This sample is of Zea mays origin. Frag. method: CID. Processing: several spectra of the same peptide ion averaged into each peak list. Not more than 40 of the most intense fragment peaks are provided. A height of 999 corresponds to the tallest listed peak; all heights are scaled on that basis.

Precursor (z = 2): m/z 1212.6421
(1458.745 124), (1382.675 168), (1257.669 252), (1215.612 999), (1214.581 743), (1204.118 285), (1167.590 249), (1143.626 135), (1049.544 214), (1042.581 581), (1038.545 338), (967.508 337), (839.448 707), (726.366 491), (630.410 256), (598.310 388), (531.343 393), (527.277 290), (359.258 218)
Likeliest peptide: EVVQAAQLQAEGGTPEWVTAIVK (almost certain)
Modifications: none
Molecular formula: C108H174N28O35
Monoisotopic mass: 2423.2696 Da
Intensity explained: 71%
Bonds covered: 12 of 22
Ion assignments: b8 839.448; y9 1042.581; b7 726.366; y5 531.343; b6 598.310; b10 1038.545; b9 967.508; b5 527.277; precursor-NH3++ 1204.118; y6 630.410; y12 1257.669; b11 1167.590; y3 359.258; b14 1382.675; y10 1143.626